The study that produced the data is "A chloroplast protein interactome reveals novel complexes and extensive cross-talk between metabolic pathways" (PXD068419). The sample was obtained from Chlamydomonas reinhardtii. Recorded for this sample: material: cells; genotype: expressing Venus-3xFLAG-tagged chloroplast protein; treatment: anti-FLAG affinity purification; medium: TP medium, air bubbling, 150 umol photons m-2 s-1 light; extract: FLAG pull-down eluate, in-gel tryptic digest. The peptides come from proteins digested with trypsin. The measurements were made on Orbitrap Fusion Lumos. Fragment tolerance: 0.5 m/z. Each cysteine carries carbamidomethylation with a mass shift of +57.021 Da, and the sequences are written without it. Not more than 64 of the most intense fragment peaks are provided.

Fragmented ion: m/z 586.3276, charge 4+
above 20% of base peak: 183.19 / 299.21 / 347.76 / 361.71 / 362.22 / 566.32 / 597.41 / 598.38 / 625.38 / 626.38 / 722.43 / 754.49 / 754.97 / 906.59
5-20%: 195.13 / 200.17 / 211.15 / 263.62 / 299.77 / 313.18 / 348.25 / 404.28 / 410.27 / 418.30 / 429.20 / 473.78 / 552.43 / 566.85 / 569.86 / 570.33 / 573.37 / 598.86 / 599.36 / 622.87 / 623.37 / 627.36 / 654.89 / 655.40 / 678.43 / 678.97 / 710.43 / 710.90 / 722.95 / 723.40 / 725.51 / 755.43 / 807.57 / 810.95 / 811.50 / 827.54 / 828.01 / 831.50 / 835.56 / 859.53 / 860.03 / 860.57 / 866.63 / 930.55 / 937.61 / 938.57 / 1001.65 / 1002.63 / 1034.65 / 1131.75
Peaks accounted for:
- b6^2+, 313.18
- b7^2+, 361.71
- b8^2+, 418.30
- b4, 429.20
- y10^2+, 569.86
- a6, 597.41
- b6, 625.38
- b6 M+1, 626.38
- y12^2+, 654.89
- b7, 722.43
- y14^2+, 754.49
- y15^2+, 810.95
- y7, 831.50
- b8, 835.56
- y16^2+, 859.53
- b9, 906.59
- y8, 930.55
- y9, 1001.65
- y9 M+1, 1002.63
- b10, 1034.65
Best candidate: SQRGPVPLAQLGHAVQRPVGM[+15.9949]K
Probability: 99%
Alternative assignments: -
Mods: oxidation on M21
Error: +0.5 ppm
Bond coverage: 10 of 21
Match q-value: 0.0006
Species: Chlamydomonas reinhardtii
Measured neutral mass: 2341.281 Da
Order taken from the database: S1-G4, P5-V6, L11-G12, Q16-K22